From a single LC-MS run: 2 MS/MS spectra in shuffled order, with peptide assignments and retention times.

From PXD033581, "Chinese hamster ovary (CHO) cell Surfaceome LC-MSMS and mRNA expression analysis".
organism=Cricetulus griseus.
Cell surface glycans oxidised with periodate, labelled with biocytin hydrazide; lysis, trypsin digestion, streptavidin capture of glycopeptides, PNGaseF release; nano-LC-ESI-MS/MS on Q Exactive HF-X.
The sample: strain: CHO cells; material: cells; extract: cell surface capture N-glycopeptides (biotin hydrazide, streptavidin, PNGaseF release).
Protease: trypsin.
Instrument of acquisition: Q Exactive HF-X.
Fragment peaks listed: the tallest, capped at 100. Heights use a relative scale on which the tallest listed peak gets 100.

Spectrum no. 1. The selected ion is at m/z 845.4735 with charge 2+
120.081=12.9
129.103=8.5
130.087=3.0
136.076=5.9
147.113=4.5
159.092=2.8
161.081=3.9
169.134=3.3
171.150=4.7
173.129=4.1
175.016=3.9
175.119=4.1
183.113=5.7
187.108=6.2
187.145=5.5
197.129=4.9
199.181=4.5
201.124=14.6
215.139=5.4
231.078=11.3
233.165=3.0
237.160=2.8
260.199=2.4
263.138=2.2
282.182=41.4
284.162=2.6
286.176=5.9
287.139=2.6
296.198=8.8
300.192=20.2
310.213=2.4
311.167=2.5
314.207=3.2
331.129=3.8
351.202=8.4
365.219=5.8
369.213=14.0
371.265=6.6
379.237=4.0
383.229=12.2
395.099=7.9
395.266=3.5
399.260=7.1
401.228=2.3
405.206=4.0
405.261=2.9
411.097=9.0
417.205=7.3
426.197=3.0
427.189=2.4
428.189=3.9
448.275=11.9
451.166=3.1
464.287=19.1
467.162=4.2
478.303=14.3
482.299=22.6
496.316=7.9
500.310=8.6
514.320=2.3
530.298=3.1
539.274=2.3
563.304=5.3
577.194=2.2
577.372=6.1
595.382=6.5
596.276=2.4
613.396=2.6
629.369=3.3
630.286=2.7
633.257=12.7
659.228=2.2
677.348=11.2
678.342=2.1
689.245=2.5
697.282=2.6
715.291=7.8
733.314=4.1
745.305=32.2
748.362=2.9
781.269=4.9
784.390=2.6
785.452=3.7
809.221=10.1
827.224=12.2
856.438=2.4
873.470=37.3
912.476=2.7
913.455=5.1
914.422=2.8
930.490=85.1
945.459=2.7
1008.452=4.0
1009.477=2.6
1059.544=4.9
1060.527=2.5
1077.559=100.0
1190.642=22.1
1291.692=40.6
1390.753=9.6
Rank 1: ISVVTIFGPVNN(+0.98)STLK
Conf.: confident
Labelled peaks: 1077.559 is y10 | 930.490 is y9 | 282.182 is b3-H2O | 1291.692 is y12 | 873.470 is y8 | 482.299 is b5-H2O | 1190.642 is y11 | 300.192 is b3 | 201.124 is b2 | 120.081 is Imm-F | 448.275 is y4 | 677.348 is y6 | 1390.753 is y13 | 296.198 is int. VTI-H2O | 500.310 is b5 | 129.103 is y1-H2O | 399.260 is b4 | 371.265 is a4 | 595.382 is b6-H2O | 187.108 is int. SV | 286.176 is int. SVV | 183.113 is b2-H2O | 187.145 is int. TI-CO | 215.139 is int. TI | 563.304 is y5 | 1059.544 is y10-H2O | 197.129 is int. PV | 147.113 is y1 | 173.129 is a2 | 169.134 is int. PV-CO | 314.207 is int. VTI | 426.197 is int. PVNN(+0.98) | 130.087 is y1-NH3 | 912.476 is y9-H2O | 613.396 is b6 | 1060.527 is y10-NH3 | 260.199 is y2 | 856.438 is y8-NH3
Elution time: 78.8 minutes

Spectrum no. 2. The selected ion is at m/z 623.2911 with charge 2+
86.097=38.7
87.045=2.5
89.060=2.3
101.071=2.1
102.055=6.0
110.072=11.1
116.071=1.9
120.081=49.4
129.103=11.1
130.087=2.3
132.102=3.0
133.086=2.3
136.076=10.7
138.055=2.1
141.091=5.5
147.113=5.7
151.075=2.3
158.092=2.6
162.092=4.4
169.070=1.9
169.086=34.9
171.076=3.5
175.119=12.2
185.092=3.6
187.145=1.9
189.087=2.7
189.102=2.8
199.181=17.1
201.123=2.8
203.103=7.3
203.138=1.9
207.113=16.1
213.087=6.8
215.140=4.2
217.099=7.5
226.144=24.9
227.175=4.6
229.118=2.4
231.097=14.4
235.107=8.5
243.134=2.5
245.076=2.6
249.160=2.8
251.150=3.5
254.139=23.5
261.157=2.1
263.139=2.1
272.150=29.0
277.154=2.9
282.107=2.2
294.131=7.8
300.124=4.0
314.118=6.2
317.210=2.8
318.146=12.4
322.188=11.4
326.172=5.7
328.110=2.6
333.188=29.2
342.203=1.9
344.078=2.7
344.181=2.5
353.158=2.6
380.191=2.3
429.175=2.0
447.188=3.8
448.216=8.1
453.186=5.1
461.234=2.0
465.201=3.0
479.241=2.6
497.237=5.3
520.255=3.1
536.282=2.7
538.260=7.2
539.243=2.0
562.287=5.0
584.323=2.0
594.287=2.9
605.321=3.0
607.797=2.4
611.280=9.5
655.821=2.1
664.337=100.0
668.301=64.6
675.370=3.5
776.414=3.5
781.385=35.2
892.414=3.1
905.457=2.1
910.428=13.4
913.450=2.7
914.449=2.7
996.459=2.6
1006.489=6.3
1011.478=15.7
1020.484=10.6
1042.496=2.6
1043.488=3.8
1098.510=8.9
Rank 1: FSTELGYN(+0.98)GTR
Conf.: confident
Labelled peaks: 668.301 is y6 | 120.081 is Imm-F | 86.097 is Imm-L/I | 781.385 is y7 | 333.188 is y3 | 207.113 is a2 | 1011.478 is y9 | 231.097 is int. TE | 910.428 is y8 | 318.146 is b3-H2O | 175.119 is y1 | 136.076 is Imm-Y | 611.280 is y5 | 1098.510 is y10 | 235.107 is b2 | 448.216 is y4 | 217.099 is b2-H2O | 203.103 is int. TE-CO | 213.087 is int. TE-H2O | 102.055 is Imm-E | 326.172 is int. TEL-H2O | 497.237 is y9-H2O++ | 215.140 is int. EL-CO | 447.188 is b4-H2O | 171.076 is int. ST-H2O | 892.414 is y8-H2O | 465.201 is b4 | 189.087 is int. ST | 158.092 is y1-NH3 | 243.134 is int. EL | 344.181 is int. TEL
Elution time: 43.3 minutes